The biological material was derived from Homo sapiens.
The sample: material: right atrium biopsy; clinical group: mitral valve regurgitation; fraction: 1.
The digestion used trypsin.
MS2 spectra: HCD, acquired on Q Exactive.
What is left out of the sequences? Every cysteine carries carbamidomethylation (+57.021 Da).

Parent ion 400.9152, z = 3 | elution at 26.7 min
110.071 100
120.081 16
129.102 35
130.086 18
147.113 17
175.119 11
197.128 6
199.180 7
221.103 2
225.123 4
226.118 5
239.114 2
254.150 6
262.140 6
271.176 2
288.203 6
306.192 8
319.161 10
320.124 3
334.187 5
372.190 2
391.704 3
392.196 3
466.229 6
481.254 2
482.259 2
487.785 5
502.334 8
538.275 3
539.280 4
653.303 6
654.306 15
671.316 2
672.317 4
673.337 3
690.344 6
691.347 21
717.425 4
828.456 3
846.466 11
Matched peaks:
y1 175.119
a2 199.180
y2-NH3 271.176
y2 288.203
y8++ 487.785
y4 502.334
y6 717.425
y7-H2O 828.456
y7 846.466
Suggested sequence: LLKENTTLLR 0.90
Elemental formula: C53H97N15O16; Theoretical neutral mass: 1199.7238 Da; Matched intensity: 15%; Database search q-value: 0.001; Source protein: Leiomodin-2 (LMOD2, Q6P5Q4); Protein positions: 321-330; Protein's organism: Homo sapiens